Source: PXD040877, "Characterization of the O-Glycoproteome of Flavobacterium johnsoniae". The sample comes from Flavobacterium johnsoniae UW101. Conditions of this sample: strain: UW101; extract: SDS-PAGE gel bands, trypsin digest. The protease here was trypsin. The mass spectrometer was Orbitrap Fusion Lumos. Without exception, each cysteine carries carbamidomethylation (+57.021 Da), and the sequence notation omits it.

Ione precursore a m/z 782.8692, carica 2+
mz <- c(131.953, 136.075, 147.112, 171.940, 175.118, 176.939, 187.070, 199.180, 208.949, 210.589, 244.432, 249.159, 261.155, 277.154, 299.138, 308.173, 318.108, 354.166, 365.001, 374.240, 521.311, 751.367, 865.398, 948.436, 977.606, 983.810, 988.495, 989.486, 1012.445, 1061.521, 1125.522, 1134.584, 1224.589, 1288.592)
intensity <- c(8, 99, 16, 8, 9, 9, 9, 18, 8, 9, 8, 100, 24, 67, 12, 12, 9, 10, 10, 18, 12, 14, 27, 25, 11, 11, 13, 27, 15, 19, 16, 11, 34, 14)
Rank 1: IYYLM(ox)NDDFINK (0.99)
Modified residues: oxidation on M5; Precursor mass error: -2.6 ppm; Share of listed intensity explained: 70%; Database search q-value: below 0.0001; From protein: Molecular chaperone HSP90 family-like protein (Fjoh_2572, A5FGS4); Protein positions: 555-566; Protein's organism: Flavobacterium johnsoniae; Precursor neutral mass: 1563.724 Da; Order taken from the database: I1-Y2
Annotated peaks: 249.159 = a2; 136.075 = immonium Y; 277.154 = b2; 1224.589 = y10-CH4SO; 865.398 = y7; 948.436 = y8-CH4SO; 261.155 = y2; 1061.521 = y9-CH4SO; 374.240 = y3; 147.112 = y1; 1125.522 = y9; 1012.445 = y8; 1288.592 = y10; 751.367 = y6; 521.311 = y4